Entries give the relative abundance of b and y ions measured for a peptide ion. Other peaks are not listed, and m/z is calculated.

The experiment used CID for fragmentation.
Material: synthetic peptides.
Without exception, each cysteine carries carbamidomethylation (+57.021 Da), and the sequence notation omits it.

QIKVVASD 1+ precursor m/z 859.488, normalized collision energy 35
370.245 (10) b3
469.313 (52) b4
490.251 (12) y5
568.382 (86) b5
618.346 (65) y6
639.419 (83) b6
726.451 (100) b7
731.430 (16) y7

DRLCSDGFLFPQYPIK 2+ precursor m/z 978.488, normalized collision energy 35
357.250 (16) y3
476.203 (1) b8 2+
520.313 (10) y4
545.250 (2) b4
605.337 (5) y10 2+
632.282 (7) b5
662.850 (1) y11 2+
718.835 (2) b12 2+
745.424 (69) y6
747.309 (63) b6
800.367 (5) b13 2+
804.331 (2) b7
842.924 (5) y14 2+
848.893 (3) b14 2+
892.493 (20) y7
905.435 (1) b15 2+
920.974 (69) y15 2+
951.399 (7) b8
1005.577 (4) y8
1064.483 (24) b9
1152.645 (3) y9
1209.667 (66) y10
1211.551 (100) b10
1308.604 (3) b11
1324.694 (3) y11
1411.726 (3) y12
1436.663 (20) b12
1571.756 (10) y13
1599.726 (43) b13
1684.840 (2) y14
1809.863 (5) b15

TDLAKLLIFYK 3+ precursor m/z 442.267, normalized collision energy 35
147.113 (2) y1
217.082 (15) b2
229.126 (4) y3 2+
285.668 (7) y4 2+
310.176 (5) y2
330.166 (6) b3
342.210 (5) y5 2+
378.237 (11) b7 2+
398.752 (8) y6 2+
401.203 (3) b4
434.779 (26) b8 2+
457.245 (19) y3
462.799 (4) y7 2+
498.318 (24) y8 2+
508.313 (2) b9 2+
529.298 (2) b5
554.860 (100) y9 2+
570.329 (17) y4
589.845 (3) b10 2+
612.374 (13) y10 2+
642.382 (6) b6
683.413 (2) y5
755.466 (11) b7
796.497 (2) y6

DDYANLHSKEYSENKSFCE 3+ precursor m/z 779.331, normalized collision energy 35
231.061 (2) b2
308.091 (34) y2
394.124 (22) b3
455.159 (10) y3
457.190 (7) y7 2+
465.162 (20) b4
500.706 (2) y8 2+
522.741 (7) b9 2+
542.192 (7) y4
579.205 (17) b5
587.262 (29) b10 2+
646.759 (15) y10 2+
668.794 (44) b11 2+
670.286 (32) y5
692.289 (29) b6
710.806 (22) y11 2+
712.310 (24) b12 2+
754.322 (83) y12 2+
784.329 (12) y6
822.852 (95) y13 2+
829.348 (27) b7
833.853 (17) b14 2+
879.394 (37) y14 2+
897.900 (24) b15 2+
913.372 (29) y7
916.380 (10) b8
936.415 (88) y15 2+
941.416 (17) b16 2+
971.934 (93) y16 2+
1000.404 (76) y8
1014.950 (100) b17 2+
1044.474 (20) b9
1053.465 (41) y17 2+
1094.966 (71) b18 2+
1163.467 (27) y9
1173.517 (5) b10
1292.510 (7) y10
1336.580 (2) b11

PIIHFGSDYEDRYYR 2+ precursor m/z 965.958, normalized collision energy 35
324.228 (3) b3
338.182 (3) y2
461.287 (13) b4
501.246 (40) y3
532.743 (1) y7 2+
580.275 (9) b10 2+
608.355 (18) b5
637.788 (2) b11 2+
657.347 (84) y4
665.377 (6) b6
715.839 (1) b12 2+
735.818 (10) y11 2+
752.409 (6) b7
772.374 (15) y5
797.370 (3) b13 2+
804.347 (27) y12 2+
860.889 (24) y13 2+
867.436 (87) b8
878.902 (8) b14 2+
901.416 (3) y6
917.431 (8) y14 2+
1030.499 (8) b9
1064.480 (71) y7
1159.542 (25) b10
1179.506 (3) y8
1266.539 (3) y9
1274.569 (100) b11
1323.560 (6) y10
1430.670 (8) b12
1470.628 (4) y11
1593.733 (2) b13
1607.687 (1) y12
1756.797 (15) b14

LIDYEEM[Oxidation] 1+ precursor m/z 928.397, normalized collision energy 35
295.096 (9) y2
342.202 (9) b3
424.138 (11) y3
505.266 (9) b4
587.202 (38) y4
634.308 (62) b5
702.229 (51) y5
763.351 (100) b6
815.313 (5) y6

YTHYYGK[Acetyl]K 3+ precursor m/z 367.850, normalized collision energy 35
147.113 (3) y1
187.624 (1) y3 2+
265.118 (1) b2
269.155 (2) y4 2+
283.124 (1) b4 2+
317.218 (2) y2
350.687 (26) y5 2+
374.240 (19) y3
402.177 (8) b3
419.216 (15) y6 2+
469.740 (100) y7 2+
537.303 (8) y4
565.241 (3) b4
700.366 (6) y5

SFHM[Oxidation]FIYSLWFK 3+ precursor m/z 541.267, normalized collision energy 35
235.108 (2) b2
294.181 (20) y2
297.176 (7) y4 2+
333.639 (6) b5 2+
340.692 (9) y5 2+
372.167 (4) b3
390.181 (78) b6 2+
422.224 (52) y6 2+
471.713 (54) b7 2+
478.766 (11) y7 2+
480.261 (37) y3
515.229 (57) b8 2+
519.202 (24) b4
552.300 (6) y8 2+
571.771 (24) b9 2+
593.345 (56) y4
625.818 (4) y9 2+
664.810 (11) b10 2+
666.270 (24) b5
680.377 (78) y5
694.347 (6) y10 2+
738.344 (22) b11 2+
779.354 (31) b6
843.440 (100) y6
942.418 (6) b7
956.524 (2) y7
1029.450 (4) b8

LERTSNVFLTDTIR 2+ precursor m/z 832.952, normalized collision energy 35
243.134 (1) b2
288.203 (2) y2
389.251 (64) y3
399.235 (7) b3
400.717 (2) b7 2+
474.251 (1) b8 2+
482.777 (1) y8 2+
500.283 (2) b4
504.278 (6) y4
530.793 (2) b9 2+
587.315 (3) b5
605.325 (11) y5
689.354 (5) b12 2+
701.358 (8) b6
711.889 (83) y12 2+
718.409 (12) y6
776.410 (5) y13 2+
800.426 (19) b7
865.478 (28) y7
947.495 (12) b8
964.546 (11) y8
1060.579 (15) b9
1078.589 (10) y9
1161.626 (7) b10
1165.621 (14) y10
1266.669 (25) y11
1276.653 (100) b11
1377.701 (6) b12
1490.785 (12) b13

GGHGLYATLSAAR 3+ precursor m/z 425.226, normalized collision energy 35
159.100 (1) y3 2+
175.119 (4) y1
202.616 (2) y4 2+
246.156 (9) y2
252.109 (2) b3
259.158 (10) y5 2+
293.143 (3) b6 2+
309.682 (11) y6 2+
317.193 (23) y3
328.661 (8) b7 2+
345.201 (8) y7 2+
379.185 (15) b8 2+
404.225 (100) y4
426.732 (10) y8 2+
435.727 (58) b9 2+
479.243 (27) b10 2+
511.785 (3) y10 2+
514.762 (9) b11 2+
517.309 (18) y5
550.280 (3) b12 2+
580.315 (4) y11 2+
585.278 (5) b6
608.825 (1) y12 2+
618.357 (4) y6
656.315 (10) b7
689.394 (1) y7
757.363 (9) b8

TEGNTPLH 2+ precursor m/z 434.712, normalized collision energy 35
156.077 (3) y1
231.098 (46) b2
288.119 (7) b3
366.214 (15) y3
384.188 (3) y7 2+
402.162 (6) b4
467.261 (9) y4
503.210 (4) b5
581.304 (5) y5
638.326 (100) y6
713.346 (2) b7
767.368 (2) y7

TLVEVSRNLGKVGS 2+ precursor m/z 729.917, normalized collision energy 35
215.139 (2) b2
314.207 (3) b3
390.235 (3) y4
415.746 (2) y8 2+
443.250 (5) b4
447.256 (6) y5
459.262 (1) y9 2+
506.793 (1) b9 2+
508.796 (5) y10 2+
535.304 (1) b10 2+
542.318 (5) b5
560.340 (3) y6
573.317 (4) y11 2+
599.351 (8) b11 2+
622.852 (16) y12 2+
629.350 (3) b6
648.885 (100) b12 2+
674.383 (7) y7
677.396 (56) b13 2+
679.394 (3) y13 2+
785.452 (5) b7
830.484 (3) y8
899.495 (8) b8
917.516 (12) y9
1012.579 (28) b9
1016.585 (7) y10
1069.600 (25) b10
1145.627 (7) y11
1197.695 (8) b11
1244.696 (4) y12

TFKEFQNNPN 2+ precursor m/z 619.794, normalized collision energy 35
230.114 (68) y2
249.123 (14) b2
327.168 (11) b5 2+
344.156 (17) y3
377.218 (4) b3
458.199 (51) y4
495.736 (2) y8 2+
505.241 (93) b8 2+
506.261 (25) b4
553.767 (37) b9 2+
569.270 (15) y9 2+
586.258 (60) y5
653.329 (27) b5
733.326 (9) y6
781.388 (48) b6
862.369 (24) y7
895.431 (25) b7
990.464 (31) y8
1009.474 (100) b8
1106.526 (2) b9